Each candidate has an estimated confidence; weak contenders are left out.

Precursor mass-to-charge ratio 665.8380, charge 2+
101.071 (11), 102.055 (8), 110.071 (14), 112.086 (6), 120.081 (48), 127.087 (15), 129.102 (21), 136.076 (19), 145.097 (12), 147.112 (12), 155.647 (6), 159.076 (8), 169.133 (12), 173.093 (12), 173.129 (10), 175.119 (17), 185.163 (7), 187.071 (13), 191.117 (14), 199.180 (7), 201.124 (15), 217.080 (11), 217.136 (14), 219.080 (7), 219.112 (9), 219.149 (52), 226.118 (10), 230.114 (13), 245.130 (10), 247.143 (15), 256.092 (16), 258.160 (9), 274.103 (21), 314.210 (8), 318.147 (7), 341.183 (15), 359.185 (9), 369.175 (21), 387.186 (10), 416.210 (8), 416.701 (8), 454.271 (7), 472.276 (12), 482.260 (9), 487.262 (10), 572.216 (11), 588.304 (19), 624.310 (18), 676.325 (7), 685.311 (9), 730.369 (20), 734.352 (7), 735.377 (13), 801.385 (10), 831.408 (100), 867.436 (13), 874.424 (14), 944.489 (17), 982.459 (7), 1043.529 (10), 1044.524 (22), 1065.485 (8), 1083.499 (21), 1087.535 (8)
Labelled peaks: 147.112 y(1) +K; 734.352 y(6); 831.408 y(7) +P; 416.210 y(7)++; 944.489 y(8) +L; 187.071 b(2) +GE; 274.103 b(3) +S; 387.186 b(4) +L; 129.102 y(1)-H2O; 256.092 b(3)-H2O; 369.175 b(4)-H2O; 482.260 b(5)-H2O; 159.076 a(2); 572.216 internal PSEEE; 102.055 E immonium
Peptide: GESLLPSEEELK (99%)
Modified residues: none
Mass error: -3.7 ppm
Share of listed intensity explained: 30%
Backbone bonds with an ion: 6 of 11
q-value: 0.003
Protein match: Peptide-N(4)-(N-acetyl-beta-glucosaminyl)asparagine amidase (NGLY1, E1BKB2)
Organism: Bos taurus
Precursor neutral mass: 1329.661 Da

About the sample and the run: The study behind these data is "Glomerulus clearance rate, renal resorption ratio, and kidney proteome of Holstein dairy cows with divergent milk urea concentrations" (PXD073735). Organism: Bos taurus. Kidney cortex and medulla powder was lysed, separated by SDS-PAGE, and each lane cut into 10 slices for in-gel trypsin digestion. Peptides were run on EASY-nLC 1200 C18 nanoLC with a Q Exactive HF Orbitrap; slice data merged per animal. Conditions of this sample: strain: German Holstein; material: kidney cortex and medulla; medium: total mixed ration, 15% crude protein. Digestion: trypsin. Instrument: Q Exactive HF.